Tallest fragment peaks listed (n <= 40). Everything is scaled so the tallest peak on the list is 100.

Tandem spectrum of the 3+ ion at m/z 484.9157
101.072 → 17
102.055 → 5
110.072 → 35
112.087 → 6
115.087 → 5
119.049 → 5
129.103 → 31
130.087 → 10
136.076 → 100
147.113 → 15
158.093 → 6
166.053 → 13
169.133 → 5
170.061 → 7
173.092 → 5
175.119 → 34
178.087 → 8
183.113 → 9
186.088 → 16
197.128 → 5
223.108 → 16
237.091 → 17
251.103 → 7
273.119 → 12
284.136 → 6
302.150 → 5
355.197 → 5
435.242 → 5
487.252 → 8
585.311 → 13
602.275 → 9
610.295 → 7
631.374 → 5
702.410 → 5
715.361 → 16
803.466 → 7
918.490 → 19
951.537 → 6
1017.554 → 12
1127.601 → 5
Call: YSGQVDTAQDKLK
Probability correct: 99%
PTMs: none | Precursor mass error: -0.2 ppm | Bonds covered: 7 of 12 | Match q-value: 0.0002 | Protein match: Antitoxin (SRIMR7_35075, A0ABY3ZG11) | Residues: 37-49 | Stretches of unproven order: Y1-S2, G3-Q4, Q9-L12
What each peak is: {"101.072": "imm Q", "129.103": "y1-H2O", "130.087": "y1-NH3", "136.076": "imm Y", "147.113": "y1", "223.108": "a2", "251.103": "b2", "273.119": "internal-SGQ", "631.374": "y5", "702.410": "y6", "803.466": "y7", "918.490": "y8", "1017.554": "y9", "1127.601": "y10-H2O"}

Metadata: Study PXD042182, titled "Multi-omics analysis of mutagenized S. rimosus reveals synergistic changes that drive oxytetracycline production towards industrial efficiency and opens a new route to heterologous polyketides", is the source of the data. Species: Streptomyces rimosus subsp. rimosus. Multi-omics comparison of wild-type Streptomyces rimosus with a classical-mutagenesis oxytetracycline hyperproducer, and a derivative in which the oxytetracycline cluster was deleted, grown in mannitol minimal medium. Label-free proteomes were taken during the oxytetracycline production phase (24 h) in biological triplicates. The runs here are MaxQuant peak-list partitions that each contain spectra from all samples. Recorded for this sample: material: cells. Protease for the digest: trypsin. Instrument = Q Exactive HF. Fragment m/z values are singly charged equivalents where a charge could be assigned, and as recorded otherwise.